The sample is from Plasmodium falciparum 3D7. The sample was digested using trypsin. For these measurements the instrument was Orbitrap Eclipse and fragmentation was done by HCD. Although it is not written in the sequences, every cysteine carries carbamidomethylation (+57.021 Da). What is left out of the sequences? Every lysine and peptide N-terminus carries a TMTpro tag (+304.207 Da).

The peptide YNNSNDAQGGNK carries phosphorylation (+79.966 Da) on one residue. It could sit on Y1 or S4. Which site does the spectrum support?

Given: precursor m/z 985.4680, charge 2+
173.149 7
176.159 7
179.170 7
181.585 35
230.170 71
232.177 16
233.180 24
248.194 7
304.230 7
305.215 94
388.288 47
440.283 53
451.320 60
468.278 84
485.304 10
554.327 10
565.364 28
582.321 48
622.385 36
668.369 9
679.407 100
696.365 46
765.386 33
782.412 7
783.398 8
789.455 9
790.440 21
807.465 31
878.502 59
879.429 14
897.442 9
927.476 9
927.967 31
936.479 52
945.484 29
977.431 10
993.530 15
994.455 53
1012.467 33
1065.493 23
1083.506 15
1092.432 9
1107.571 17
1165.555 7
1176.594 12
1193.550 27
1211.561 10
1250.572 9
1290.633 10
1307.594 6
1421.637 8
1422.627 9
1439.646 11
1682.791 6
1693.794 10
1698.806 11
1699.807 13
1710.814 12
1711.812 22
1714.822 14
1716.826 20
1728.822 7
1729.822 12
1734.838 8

YNNS[+79.9663]NDAQGGNK, with S4 as the site. S4 fits b1 at 468.278, b2 at 582.321 and b3 at 696.365; the alternative, Y1, fails to.

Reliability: confident
Annotation:
m/z 305.22: whole tag
m/z 440.28: a1
m/z 451.32: y1
m/z 468.28: b1
m/z 554.33: a2
m/z 565.36: y2
m/z 582.32: b2
m/z 622.39: y3
m/z 668.37: a3
m/z 679.41: y4
m/z 696.37: b3
m/z 765.39: b4-H3PO4
m/z 790.44: y5-NH3
m/z 807.47: y5
m/z 878.50: y6
m/z 879.43: b5-H3PO4
m/z 936.48: precursor-H3PO4 2+
m/z 993.53: y7
m/z 994.46: b6-H3PO4
m/z 1065.49: b7-H3PO4
m/z 1092.43: b6
m/z 1107.57: y8
m/z 1176.59: y9-H3PO4
m/z 1193.55: b8-H3PO4
m/z 1250.57: b9-H3PO4
m/z 1290.63: y10-H3PO4
m/z 1307.59: b10-H3PO4
m/z 1421.64: b11-H3PO4